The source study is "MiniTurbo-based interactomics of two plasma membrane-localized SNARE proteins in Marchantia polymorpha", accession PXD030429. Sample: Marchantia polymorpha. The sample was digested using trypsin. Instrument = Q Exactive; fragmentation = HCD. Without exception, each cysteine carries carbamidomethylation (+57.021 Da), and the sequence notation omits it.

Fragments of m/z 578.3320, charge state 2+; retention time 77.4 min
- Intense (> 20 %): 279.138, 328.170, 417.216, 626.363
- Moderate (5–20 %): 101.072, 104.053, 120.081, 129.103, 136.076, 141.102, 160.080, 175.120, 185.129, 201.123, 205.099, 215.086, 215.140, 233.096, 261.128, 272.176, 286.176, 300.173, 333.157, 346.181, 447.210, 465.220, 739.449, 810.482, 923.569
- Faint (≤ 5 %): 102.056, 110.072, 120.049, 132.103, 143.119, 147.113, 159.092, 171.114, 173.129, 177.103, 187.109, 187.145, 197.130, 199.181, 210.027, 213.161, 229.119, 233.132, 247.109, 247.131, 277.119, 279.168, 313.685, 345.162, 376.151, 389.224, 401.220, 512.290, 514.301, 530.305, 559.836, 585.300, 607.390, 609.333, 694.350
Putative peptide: MTLAIPGPSLR (high, 99%)
Calculated mass: 1154.6482 Da
Cleavages seen: 5 of 10
Neutral mass: 1154.649 Da
Order not shown by the fragments: M1-T2, P6-L10
Identified fragments: 104.053 [imm M], 173.129 [int SL-CO], 175.120 [y1], 185.129 [int LA], 187.145 [int TL-CO], 197.130 [int TL-H2O], 201.123 [int SL], 205.099 [a2], 215.086 [b2-H2O], 215.140 [int TL], 233.096 [b2], 286.176 [int TLA], 313.685 [y6(2+)], 328.170 [b3-H2O], 346.181 [b3], 389.224 [a4], 417.216 [b4], 512.290 [b5-H2O], 530.305 [b5], 626.363 [y6], 739.449 [y7], 810.482 [y8], 923.569 [y9]